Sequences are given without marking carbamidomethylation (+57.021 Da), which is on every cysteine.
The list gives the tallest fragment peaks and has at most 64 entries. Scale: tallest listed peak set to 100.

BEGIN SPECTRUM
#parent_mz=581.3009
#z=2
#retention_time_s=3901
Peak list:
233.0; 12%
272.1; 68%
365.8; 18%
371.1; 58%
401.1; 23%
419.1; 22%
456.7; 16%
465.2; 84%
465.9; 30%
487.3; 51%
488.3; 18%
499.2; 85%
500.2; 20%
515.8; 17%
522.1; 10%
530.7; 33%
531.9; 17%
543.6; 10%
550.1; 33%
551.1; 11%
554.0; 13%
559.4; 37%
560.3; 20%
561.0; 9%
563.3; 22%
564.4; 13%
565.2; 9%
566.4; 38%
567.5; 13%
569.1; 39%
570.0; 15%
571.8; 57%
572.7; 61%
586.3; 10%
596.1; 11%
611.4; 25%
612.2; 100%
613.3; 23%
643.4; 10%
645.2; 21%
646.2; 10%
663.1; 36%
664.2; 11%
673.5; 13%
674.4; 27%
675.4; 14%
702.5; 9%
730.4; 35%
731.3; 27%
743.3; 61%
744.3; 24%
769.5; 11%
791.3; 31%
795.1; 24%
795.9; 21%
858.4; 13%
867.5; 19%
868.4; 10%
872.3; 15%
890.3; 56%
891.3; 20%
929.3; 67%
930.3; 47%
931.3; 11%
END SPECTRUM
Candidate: MTWMIQVPR, 99%
PTMs: none; Error: +3.3 ppm; Intensity explained: 54%; Measured neutral mass: 1160.587 Da; Peptide ends: one end was not made by the enzyme; Order not fixed by the main ion series: P8-R9
Matched peaks:
233.0 → b2
272.1 → y2
371.1 → y3
401.1 → b3-H2O
419.1 → b3
465.2 → y7^2
499.2 → y4
500.2 → y4+i
515.8 → y8^2
522.1 → a4
550.1 → b4
551.1 → b4+i
612.2 → y5
613.3 → y5+i
645.2 → b5-H2O
646.2 → b5-H2O+i
663.1 → b5
664.2 → b5+i
743.3 → y6
744.3 → y6+i
791.3 → b6
872.3 → b7-H2O
890.3 → b7
891.3 → b7+i
929.3 → y7
930.3 → y7+i

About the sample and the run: The digesting enzyme was trypsin. MS2 fragmentation method: CID. Fragments were measured at unit resolution, so match them within 0.5 m/z.